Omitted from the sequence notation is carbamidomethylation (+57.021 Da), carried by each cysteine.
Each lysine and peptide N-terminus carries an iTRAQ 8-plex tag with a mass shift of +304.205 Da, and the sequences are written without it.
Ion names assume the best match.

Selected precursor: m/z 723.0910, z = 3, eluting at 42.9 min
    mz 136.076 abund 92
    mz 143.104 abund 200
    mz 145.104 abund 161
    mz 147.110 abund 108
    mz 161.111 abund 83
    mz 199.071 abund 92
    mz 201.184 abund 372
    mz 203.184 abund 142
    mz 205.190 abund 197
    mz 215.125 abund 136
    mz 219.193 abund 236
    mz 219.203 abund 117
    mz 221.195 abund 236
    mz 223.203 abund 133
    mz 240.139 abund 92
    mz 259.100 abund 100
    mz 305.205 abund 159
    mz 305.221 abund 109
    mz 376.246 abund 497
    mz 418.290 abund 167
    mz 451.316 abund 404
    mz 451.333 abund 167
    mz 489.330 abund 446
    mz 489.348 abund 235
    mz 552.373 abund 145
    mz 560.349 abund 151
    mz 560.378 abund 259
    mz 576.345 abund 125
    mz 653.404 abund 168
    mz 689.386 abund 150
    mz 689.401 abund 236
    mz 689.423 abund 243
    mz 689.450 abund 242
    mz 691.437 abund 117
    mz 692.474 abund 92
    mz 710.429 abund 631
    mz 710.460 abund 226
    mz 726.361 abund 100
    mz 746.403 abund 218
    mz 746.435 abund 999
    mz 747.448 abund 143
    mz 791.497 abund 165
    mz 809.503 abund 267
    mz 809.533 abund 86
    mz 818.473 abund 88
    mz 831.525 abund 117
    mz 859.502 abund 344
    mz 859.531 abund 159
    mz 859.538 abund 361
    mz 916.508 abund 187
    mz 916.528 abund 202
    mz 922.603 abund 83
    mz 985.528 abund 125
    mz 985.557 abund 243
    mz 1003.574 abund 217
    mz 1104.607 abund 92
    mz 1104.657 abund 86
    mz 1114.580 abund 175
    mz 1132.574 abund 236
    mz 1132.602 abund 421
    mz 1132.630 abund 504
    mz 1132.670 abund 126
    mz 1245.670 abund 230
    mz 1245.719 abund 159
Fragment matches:
m/z 746.435: b5
m/z 710.429: y4
m/z 376.246: b1
m/z 489.330: b2
m/z 1132.602: b9
m/z 451.316: y1
m/z 809.503: y5
m/z 560.378: b3
m/z 689.423: b4
m/z 985.557: b8-H2O
m/z 1003.574: b8
m/z 916.528: b7
m/z 653.404: y3
m/z 791.497: y5-H2O
m/z 1245.719: b10
m/z 859.531: b6
m/z 552.373: y2
m/z 831.525: a6
m/z 922.603: y6
Shortlist: {"AIAEGLGSELLVGTTK": 0.99}
Modified residues: only the fixed ones
Elemental formula: C82[13C]14H167N23[15N]2O30
Matched intensity: 43%
Protein match: EMAP like 3 (EML3, A0ABI8AS47)
Position in protein: 561-576
Observed mass: 2166.251 Da
Stretches of unproven order: none

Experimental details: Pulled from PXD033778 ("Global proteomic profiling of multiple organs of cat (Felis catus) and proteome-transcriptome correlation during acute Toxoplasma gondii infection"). Sample: Felis catus. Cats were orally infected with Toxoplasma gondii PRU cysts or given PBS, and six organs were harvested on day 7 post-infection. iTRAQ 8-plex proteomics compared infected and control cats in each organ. Recorded for this sample: time: 7 days post-infection. Proteins were proteolysed with trypsin. The experiment used TripleTOF 5600 as its mass spectrometer.